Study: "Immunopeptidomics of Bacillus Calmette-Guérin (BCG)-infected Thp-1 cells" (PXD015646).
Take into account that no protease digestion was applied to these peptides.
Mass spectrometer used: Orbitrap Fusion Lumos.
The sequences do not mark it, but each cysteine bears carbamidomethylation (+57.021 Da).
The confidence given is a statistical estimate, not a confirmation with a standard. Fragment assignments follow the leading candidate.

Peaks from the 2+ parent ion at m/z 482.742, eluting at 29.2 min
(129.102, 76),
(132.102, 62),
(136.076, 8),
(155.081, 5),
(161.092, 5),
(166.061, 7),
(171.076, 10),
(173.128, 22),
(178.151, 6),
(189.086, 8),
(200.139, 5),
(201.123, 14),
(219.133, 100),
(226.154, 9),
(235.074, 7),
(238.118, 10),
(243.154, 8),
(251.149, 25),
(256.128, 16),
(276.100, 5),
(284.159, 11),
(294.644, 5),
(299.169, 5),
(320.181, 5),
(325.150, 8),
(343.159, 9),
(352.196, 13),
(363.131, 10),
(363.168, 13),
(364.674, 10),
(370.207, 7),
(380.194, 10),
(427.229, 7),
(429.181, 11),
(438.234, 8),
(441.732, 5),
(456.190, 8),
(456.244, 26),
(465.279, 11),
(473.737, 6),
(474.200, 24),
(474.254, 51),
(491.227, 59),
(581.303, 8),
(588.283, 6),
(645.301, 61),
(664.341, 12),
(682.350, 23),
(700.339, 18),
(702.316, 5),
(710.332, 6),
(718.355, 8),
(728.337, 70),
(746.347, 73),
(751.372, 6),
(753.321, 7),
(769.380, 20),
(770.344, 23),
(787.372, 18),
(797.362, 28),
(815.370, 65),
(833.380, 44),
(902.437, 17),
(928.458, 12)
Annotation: y1 = 132.102 | int. PG = 155.081 | int. TS-CO = 161.092 | int. TS-H2O = 171.076 | int. TS = 189.086 | y2-H2O = 201.123 | y2 = 219.133 | int. SM[Oxidation] = 235.074 | int. PGT-H2O = 238.118 | int. PGT = 256.128 | int. M[Oxidation]Q = 276.100 | b5²⁺ = 294.644 | b3-CH4SO = 299.169 | y3 = 320.181 | int. PGTS = 343.159 | int. SM[Oxidation]Q = 363.131 | b3 = 363.168 | b7-H2O²⁺ = 364.674 | b4-CH4SO = 427.229 | y5-H2O = 456.244 | prec-H2O²⁺ = 473.737 | b4-NH3 = 474.200 | y5 = 474.254 | b4 = 491.227 | b6-CH4SO = 581.303 | b5 = 588.283 | b6 = 645.301 | b7-CH4SO = 682.350 | a7 = 718.355 | b7-H2O = 728.337 | b7 = 746.347 | b8-CH4SO = 769.380 | b8-H2O = 815.370 | b8 = 833.380
Peptide candidates: {"KSM[Oxidation]QPGTSL": "very strong, 99%"}
PTMs: oxidation on M3; Molecular formula: C39H69N11O15S; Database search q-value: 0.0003; Order not fixed by the main ion series: K1-M3